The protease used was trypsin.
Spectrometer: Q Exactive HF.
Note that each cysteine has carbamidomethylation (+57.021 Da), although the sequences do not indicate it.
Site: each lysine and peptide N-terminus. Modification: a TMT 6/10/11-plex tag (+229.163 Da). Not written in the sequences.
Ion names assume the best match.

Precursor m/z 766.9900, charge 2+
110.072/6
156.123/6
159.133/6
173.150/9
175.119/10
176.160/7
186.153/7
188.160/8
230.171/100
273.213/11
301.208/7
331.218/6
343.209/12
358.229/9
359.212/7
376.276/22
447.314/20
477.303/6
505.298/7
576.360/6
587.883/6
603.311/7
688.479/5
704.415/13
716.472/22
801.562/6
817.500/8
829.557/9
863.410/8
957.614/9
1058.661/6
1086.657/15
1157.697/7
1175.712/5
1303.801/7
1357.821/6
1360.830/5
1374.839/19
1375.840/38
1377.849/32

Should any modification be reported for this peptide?
No reportable modification.

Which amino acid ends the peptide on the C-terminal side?
Lysine, K.

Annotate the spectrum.
230.171 whole tag, 331.218 a(1), 359.212 b(1), 376.276 y(1), 447.314 y(2), 576.360 y(3), 587.883 y(6)^2, 688.479 a(2), 704.415 y(4), 716.472 b(2), 801.562 a(3), 817.500 y(5), 829.557 b(3), 957.614 b(4), 1058.661 a(5), 1086.657 b(5), 1157.697 b(6)

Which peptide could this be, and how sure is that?
EKIQEAK
Conf.: 99%

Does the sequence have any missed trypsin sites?
The enzyme failed to cut after K2, giving a count of 1.

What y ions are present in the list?
y1, y2, y3, y4, y5 and y6.

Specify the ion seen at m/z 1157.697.
The peak at m/z 1157.697 is b(6): the first 6 residues (EKIQEA), charge 1+.